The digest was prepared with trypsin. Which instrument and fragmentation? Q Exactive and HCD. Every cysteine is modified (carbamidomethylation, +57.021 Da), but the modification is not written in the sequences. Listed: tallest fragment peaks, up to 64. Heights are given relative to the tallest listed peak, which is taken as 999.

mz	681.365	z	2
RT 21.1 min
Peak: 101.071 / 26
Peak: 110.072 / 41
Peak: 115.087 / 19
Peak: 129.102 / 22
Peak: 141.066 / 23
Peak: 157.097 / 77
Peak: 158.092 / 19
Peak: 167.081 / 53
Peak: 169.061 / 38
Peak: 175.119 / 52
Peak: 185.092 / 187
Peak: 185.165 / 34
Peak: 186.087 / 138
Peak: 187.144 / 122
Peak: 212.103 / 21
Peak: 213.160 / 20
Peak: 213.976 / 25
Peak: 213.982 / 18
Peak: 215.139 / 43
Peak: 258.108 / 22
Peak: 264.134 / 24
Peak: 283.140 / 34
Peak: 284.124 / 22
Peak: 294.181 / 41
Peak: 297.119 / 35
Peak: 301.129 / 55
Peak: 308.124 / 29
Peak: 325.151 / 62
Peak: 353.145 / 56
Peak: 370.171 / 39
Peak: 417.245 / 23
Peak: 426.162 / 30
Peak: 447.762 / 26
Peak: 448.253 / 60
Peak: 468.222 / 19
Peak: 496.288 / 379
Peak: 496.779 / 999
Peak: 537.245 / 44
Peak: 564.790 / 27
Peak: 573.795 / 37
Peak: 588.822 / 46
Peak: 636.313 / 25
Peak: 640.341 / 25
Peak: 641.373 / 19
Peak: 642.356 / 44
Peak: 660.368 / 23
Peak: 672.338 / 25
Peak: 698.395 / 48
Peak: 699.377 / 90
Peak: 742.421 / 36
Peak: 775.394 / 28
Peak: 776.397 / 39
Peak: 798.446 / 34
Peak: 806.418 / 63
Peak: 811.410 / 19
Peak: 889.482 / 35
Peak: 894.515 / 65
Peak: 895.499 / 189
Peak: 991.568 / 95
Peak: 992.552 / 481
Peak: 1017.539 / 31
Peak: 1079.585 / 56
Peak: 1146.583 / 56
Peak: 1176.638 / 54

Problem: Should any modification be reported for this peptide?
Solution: Yes, modified as follows: deamidation on Q13.

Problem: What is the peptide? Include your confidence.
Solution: ANPSPPVGPALGQ(+0.98)R
Estimated confidence: 90%
Lower-ranked matches: none found

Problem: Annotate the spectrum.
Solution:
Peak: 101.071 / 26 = ?
Peak: 110.072 / 41 = ?
Peak: 115.087 / 19 = ?
Peak: 129.102 / 22 = int. VG-CO
Peak: 141.066 / 23 = ?
Peak: 157.097 / 77 = int. VG
Peak: 158.092 / 19 = a2
Peak: 167.081 / 53 = int. PS-H2O
Peak: 169.061 / 38 = b2-NH3
Peak: 175.119 / 52 = y1
Peak: 185.092 / 187 = int. PS
Peak: 185.165 / 34 = ?
Peak: 186.087 / 138 = b2
Peak: 187.144 / 122 = ?
Peak: 212.103 / 21 = int. NP
Peak: 213.160 / 20 = ?
Peak: 213.976 / 25 = ?
Peak: 213.982 / 18 = ?
Peak: 215.139 / 43 = ?
Peak: 258.108 / 22 = ?
Peak: 264.134 / 24 = ?
Peak: 283.140 / 34 = b3
Peak: 284.124 / 22 = ?
Peak: 294.181 / 41 = int. PPV
Peak: 297.119 / 35 = ?
Peak: 301.129 / 55 = ?
Peak: 308.124 / 29 = ?
Peak: 325.151 / 62 = ?
Peak: 353.145 / 56 = b4-NH3
Peak: 370.171 / 39 = b4
Peak: 417.245 / 23 = ?
Peak: 426.162 / 30 = ?
Peak: 447.762 / 26 = ?
Peak: 448.253 / 60 = y9 2+
Peak: 468.222 / 19 = ?
Peak: 496.288 / 379 = ?
Peak: 496.779 / 999 = y10 2+
Peak: 537.245 / 44 = ?
Peak: 564.790 / 27 = ?
Peak: 573.795 / 37 = ?
Peak: 588.822 / 46 = y12 2+
Peak: 636.313 / 25 = ?
Peak: 640.341 / 25 = ?
Peak: 641.373 / 19 = ?
Peak: 642.356 / 44 = y6
Peak: 660.368 / 23 = ?
Peak: 672.338 / 25 = ?
Peak: 698.395 / 48 = ?
Peak: 699.377 / 90 = y7
Peak: 742.421 / 36 = ?
Peak: 775.394 / 28 = ?
Peak: 776.397 / 39 = ?
Peak: 798.446 / 34 = y8
Peak: 806.418 / 63 = ?
Peak: 811.410 / 19 = ?
Peak: 889.482 / 35 = ?
Peak: 894.515 / 65 = ?
Peak: 895.499 / 189 = y9
Peak: 991.568 / 95 = ?
Peak: 992.552 / 481 = y10
Peak: 1017.539 / 31 = ?
Peak: 1079.585 / 56 = y11
Peak: 1146.583 / 56 = ?
Peak: 1176.638 / 54 = y12

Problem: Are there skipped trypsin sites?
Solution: No, none.